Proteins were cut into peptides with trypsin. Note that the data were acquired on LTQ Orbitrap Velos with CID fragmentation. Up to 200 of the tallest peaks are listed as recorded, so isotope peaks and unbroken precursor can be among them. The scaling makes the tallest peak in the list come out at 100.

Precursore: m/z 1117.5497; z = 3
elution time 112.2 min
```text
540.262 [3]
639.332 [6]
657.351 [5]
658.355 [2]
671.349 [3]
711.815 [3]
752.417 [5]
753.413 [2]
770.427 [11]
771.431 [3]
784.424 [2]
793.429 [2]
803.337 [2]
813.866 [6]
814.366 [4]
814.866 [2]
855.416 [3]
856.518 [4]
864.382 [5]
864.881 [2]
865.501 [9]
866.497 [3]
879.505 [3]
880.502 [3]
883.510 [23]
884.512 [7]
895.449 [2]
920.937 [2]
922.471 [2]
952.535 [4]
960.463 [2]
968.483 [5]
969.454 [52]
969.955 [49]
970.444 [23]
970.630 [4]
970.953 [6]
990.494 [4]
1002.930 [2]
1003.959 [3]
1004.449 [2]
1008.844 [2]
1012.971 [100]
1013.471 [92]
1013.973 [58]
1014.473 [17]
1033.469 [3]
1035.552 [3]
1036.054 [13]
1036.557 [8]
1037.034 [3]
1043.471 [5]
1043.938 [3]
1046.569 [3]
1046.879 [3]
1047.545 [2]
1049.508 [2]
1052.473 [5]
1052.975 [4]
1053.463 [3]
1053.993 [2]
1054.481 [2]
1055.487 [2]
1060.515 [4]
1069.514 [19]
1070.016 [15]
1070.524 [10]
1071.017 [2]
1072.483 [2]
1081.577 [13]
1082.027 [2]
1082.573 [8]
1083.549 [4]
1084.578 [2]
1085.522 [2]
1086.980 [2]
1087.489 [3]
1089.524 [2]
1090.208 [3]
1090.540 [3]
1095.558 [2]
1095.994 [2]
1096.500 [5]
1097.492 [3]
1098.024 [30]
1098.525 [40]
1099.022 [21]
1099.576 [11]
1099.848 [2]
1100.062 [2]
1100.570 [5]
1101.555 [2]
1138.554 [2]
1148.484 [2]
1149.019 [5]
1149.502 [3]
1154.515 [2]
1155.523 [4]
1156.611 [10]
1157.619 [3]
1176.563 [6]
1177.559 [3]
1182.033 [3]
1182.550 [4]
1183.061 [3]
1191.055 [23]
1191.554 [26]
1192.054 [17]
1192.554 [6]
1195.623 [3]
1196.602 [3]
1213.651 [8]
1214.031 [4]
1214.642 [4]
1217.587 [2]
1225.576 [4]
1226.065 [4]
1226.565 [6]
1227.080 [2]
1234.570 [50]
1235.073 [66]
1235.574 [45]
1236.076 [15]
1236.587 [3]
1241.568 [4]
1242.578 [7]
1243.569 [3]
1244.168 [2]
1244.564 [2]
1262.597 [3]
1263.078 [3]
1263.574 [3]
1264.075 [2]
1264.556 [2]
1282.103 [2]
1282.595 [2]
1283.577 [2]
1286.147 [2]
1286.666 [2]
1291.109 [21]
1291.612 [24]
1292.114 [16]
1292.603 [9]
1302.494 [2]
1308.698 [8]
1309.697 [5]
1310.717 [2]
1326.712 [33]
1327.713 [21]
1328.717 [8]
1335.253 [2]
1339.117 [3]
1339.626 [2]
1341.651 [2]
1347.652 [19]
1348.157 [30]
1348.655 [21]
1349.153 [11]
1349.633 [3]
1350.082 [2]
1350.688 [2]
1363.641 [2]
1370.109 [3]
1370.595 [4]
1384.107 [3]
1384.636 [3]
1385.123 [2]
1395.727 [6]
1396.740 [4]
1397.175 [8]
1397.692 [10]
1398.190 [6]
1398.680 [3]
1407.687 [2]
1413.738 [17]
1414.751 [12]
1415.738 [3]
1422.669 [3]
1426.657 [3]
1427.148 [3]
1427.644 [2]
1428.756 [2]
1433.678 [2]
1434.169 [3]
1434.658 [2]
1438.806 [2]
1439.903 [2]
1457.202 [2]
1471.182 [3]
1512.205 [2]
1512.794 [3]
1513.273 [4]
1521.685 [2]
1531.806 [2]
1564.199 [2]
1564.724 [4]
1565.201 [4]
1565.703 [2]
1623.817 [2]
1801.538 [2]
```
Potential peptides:
1. ELSDLVLLSQ(deam)GGLSPLTGFMDGETYHSVIDR, firm
Modified residues: deamidation on Q10
Molecular formula: C147H232N36O51S
Precursor error: -3.4 ppm
Matched intensity: 76%
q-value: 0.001
Ions assigned:
y8 990.494
y10 +GE 1176.563
y12++ +MD 711.815
y14++ +GF 813.866
y15++ +T 864.382
y16++ +L 920.937
y17++ +P 969.454
y18++ +S 1012.971
y19++ +L 1069.514
y20++ +G 1098.024
y22++ +Q(deam)G 1191.055
y23++ +S 1234.570
y24++ +L 1291.109
y25++ +L 1347.652
y26++ +V 1397.175
b6 657.351
b7 +L 770.427
b8 +L 883.510
b10 +SQ(deam) 1099.576
b11 +G 1156.611
b13 +GL 1326.712
b14 +S 1413.738
y18-H2O++ 1003.959
y18-NH3++ 1004.449
y19-H2O++ 1060.515
y20-NH3++ 1089.524
y22-H2O++ 1182.033
y22-NH3++ 1182.550
y23-H2O++ 1225.576
y24-H2O++ 1282.103
b5-H2O 540.262
b6-H2O 639.332
b7-H2O 752.417
b8-H2O 865.501
b9-H2O 952.535
b10-H2O 1081.577
b12-H2O 1195.623
b12-NH3 1196.602
b13-H2O 1308.698
b14-H2O 1395.727
b6 iso1 658.355
b7-H2O iso1 753.413
b7 iso1 771.431
y14++ iso1 814.366
y14++ iso2 814.866
y15++ iso1 864.881
b8-H2O iso1 866.497
b8 iso1 884.512
y17++ iso1 969.955
y18++ iso1 1013.471
y18++ iso2 1013.973
y18++ iso3 1014.473
y19++ iso1 1070.016
y19++ iso2 1070.524
y19++ iso3 1071.017
b10-H2O iso1 1082.573
y20++ iso1 1098.525
y20++ iso2 1099.022
b10 iso1 1100.570
b11 iso1 1157.619
y10 iso1 1177.559
y22-NH3++ iso1 1183.061
y22++ iso1 1191.554
y22++ iso2 1192.054
y22++ iso3 1192.554
y23++ iso1 1235.073
y23++ iso2 1235.574
y23++ iso3 1236.076
y24-H2O++ iso1 1282.595
y24++ iso1 1291.612
y24++ iso2 1292.114
b13-H2O iso1 1309.697
b13 iso1 1327.713
b13 iso2 1328.717
y25++ iso1 1348.157
y25++ iso2 1348.655
y25++ iso3 1349.153
b14-H2O iso1 1396.740
b14 iso1 1414.751